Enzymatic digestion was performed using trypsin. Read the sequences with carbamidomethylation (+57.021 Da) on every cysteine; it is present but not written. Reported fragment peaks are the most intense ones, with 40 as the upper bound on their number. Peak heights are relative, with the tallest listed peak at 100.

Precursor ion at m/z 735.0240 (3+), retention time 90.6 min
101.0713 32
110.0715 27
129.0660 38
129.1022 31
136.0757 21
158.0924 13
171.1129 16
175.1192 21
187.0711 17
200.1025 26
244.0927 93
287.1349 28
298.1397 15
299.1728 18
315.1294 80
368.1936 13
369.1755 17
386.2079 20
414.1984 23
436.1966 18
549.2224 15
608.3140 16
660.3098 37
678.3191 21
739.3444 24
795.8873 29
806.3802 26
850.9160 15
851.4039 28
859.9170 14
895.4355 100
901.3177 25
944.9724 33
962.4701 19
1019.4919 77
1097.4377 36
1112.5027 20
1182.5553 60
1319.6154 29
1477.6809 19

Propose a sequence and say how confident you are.
GADAVAQISAHYGGVQEICTR, probability 99%

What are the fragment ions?
101.07: a2
110.07: immonium H
129.07: b2
136.08: immonium Y
158.09: y1-NH3
171.11: internal-AV
175.12: y1
187.07: internal-AD
200.10: internal-AQ
244.09: b3
287.13: a4
299.17: internal-VAQ
315.13: b4
414.20: b5
436.20: y3
660.31: y11++
678.32: y5
739.34: y13++
795.89: y14++
806.38: y6
850.92: y15-H2O++
851.40: y15-NH3++
859.92: y15++
895.44: y16++
944.97: y17++
962.47: y8
1019.49: y9
1182.56: y10
1319.62: y11
1477.68: y13

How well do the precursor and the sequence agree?
The theoretical m/z is 735.0235, which gives an error of +0.6 ppm.